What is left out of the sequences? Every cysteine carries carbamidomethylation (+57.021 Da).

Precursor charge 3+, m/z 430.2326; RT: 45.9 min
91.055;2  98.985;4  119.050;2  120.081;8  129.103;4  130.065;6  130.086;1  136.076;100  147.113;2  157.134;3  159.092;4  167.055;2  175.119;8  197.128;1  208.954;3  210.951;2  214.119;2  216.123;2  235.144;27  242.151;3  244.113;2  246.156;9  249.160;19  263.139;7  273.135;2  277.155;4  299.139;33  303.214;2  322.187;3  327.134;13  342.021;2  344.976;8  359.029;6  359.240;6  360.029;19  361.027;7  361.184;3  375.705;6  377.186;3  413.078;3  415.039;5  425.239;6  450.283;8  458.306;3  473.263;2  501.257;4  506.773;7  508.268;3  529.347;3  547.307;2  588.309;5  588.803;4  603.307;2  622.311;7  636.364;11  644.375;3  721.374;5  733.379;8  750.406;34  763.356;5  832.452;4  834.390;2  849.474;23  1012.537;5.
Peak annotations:
147.113 y1 +K
303.214 y2 +R
450.283 y3 +F
636.364 y4 +W
750.406 y5 +N
375.705 y5 2+
849.474 y6 +V
425.239 y6 2+
1012.537 y7 +Y
506.773 y7 2+
588.309 y8 2+ +Y
277.155 b2 +IY
129.103 y1-H2O
130.086 y1-NH3
733.379 y5-NH3
832.452 y6-NH3
249.160 a2
214.119 internal VN
235.144 internal YV-CO
263.139 internal YV
299.139 internal YY-CO
327.134 internal YY
120.081 immonium F
136.076 immonium Y
159.092 immonium W
Best match: IYYVNWFRK 0.99
PTMs: none
Molecular formula: C65H89N15O13
Theoretical neutral mass: 1287.6764 Da
Share of listed intensity explained: 68%
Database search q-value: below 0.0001
From protein: Phosphoenolpyruvate carboxykinase [GTP] (pckG, Q0RCJ7)
Location: 496-504
Protein's organism: Frankia alni
Order taken from the database: none

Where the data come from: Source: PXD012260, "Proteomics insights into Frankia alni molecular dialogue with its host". The biological material was derived from Frankia alni ACN14a. Recorded for this sample: strain: ACN14a. Proteins were digested with trypsin. The instrument used was Q Exactive.